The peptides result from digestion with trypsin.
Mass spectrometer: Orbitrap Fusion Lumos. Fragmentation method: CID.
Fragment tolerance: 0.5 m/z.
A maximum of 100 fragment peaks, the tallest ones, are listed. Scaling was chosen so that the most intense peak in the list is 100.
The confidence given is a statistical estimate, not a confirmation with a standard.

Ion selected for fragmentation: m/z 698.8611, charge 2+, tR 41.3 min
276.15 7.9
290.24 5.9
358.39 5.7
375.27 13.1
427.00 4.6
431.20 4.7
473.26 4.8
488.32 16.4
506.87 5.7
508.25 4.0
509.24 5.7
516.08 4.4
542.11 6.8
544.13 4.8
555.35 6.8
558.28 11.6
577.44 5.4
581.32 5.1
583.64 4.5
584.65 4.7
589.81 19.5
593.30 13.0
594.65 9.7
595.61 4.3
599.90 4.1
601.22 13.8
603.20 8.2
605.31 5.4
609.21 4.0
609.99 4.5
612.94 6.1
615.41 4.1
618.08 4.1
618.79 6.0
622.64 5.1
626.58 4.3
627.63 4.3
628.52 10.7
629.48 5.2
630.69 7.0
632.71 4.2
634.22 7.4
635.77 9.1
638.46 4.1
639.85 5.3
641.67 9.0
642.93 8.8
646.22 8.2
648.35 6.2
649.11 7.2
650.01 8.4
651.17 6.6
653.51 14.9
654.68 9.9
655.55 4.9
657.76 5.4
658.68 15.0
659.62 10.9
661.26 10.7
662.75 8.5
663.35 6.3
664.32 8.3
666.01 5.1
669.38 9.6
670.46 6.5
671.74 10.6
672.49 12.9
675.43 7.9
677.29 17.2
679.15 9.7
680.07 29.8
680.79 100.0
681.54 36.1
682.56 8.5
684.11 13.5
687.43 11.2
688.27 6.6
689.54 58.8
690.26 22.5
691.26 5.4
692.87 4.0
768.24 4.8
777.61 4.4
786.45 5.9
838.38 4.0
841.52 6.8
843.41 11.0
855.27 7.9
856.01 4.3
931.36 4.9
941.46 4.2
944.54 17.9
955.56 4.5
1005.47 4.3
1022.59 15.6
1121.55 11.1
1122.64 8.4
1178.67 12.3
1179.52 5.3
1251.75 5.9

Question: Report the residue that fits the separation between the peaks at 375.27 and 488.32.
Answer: The gap comes to 113.05. The residue that fits is leucine or isoleucine (L/I), residue mass 113.08.

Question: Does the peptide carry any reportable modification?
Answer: Yes, namely dioxidation on M4.

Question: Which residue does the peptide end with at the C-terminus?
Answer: Lysine, written K.

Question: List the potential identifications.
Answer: {"AFAM[+31.9898]TNQILVEK": 0.90}

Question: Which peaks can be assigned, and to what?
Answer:
ion	m/z
p-H2O(2+)	689.54
y10(2+)	589.81
y8	944.54
y4	488.32
b9	1022.59
y3	375.27
y10	1178.67
b10	1121.55
y7	843.41
b10+i	1122.64
y2	276.15
y11(2+)	663.35
b3	290.24
y10+i	1179.52
b9-NH3	1005.47